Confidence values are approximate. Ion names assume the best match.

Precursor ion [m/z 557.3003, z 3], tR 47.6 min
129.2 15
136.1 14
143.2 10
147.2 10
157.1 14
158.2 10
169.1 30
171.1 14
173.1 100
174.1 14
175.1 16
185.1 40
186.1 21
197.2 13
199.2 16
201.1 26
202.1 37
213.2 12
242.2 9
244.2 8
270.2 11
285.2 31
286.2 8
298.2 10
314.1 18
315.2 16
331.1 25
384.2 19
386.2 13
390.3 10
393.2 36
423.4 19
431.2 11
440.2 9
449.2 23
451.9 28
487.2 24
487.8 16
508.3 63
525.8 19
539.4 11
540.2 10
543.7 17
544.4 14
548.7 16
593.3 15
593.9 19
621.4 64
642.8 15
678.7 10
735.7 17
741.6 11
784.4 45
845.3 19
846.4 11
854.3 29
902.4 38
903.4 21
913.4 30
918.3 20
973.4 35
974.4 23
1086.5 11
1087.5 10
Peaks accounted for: 147.2 y1 +K; 390.3 y3 +SR; 845.3 y7; 902.4 y8 +G; 451.9 y8++; 973.4 y9 +A; 1086.5 y10 +I; 543.7 y10++; 593.3 y11++ +V; 642.8 y12++ +V; 678.7 y13++ +A; 735.7 y14++ +N; 201.1 b2 +SL; 386.2 b4 +NA; 285.2 y2-H2O; 173.1 a2; 487.2 y9++ or y4-H2O; 846.4 y7 13C; 903.4 y8 13C; 974.4 y9 13C; 1087.5 y10 13C
ID: SLNAVVIAGPENDSRK (confidence 99%)
Molecular formula: C70H120N22O25
Error: -0.3 ppm
Bonds covered: 10 of 15
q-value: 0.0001
Protein's organism: Salmonella phage
Neutral mass: 1668.879 Da
Stretches of unproven order: S1-L2, P10-D13, S14-R15

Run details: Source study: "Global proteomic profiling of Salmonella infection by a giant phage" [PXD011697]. organism=Salmonella phage SPN3US. Experimental condition: material: cells; medium: M9CA medium with glucose. Cleavage enzyme: trypsin. The instrument used was Orbitrap Fusion Lumos. Fragment tolerance: 0.5 m/z.